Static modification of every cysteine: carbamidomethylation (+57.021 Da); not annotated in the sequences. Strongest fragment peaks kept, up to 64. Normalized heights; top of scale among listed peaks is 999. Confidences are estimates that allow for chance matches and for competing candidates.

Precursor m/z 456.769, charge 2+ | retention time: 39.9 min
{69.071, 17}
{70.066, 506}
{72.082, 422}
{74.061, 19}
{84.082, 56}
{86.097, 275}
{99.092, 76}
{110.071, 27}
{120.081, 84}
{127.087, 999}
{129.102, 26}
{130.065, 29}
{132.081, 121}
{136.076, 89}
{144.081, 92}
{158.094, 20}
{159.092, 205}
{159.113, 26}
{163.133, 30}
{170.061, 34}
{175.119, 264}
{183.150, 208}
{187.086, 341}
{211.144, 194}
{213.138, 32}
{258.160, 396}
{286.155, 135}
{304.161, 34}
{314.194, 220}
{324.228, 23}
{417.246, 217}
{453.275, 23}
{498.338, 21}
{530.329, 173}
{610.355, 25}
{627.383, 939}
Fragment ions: 70.066 -> Imm-P | 72.082 -> Imm-V | 86.097 -> Imm-L/I | 158.094 -> y1-NH3+ | 159.092 -> Imm-W | 175.119 -> y1+ | 183.150 -> int. PL-CO | 211.144 -> int. PL | 258.160 -> a2+ | 286.155 -> b2+ | 304.161 -> y2+ | 314.194 -> y5++ | 324.228 -> int. PLL | 417.246 -> y3+ | 530.329 -> y4+ | 610.355 -> y5-NH3+ | 627.383 -> y5+
Match: VWPLLER - high, 99%
Modified residues: none
Intensity explained: 67%

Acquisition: Proteins were proteolysed with trypsin. Note that the data were acquired on Q Exactive HF with HCD fragmentation.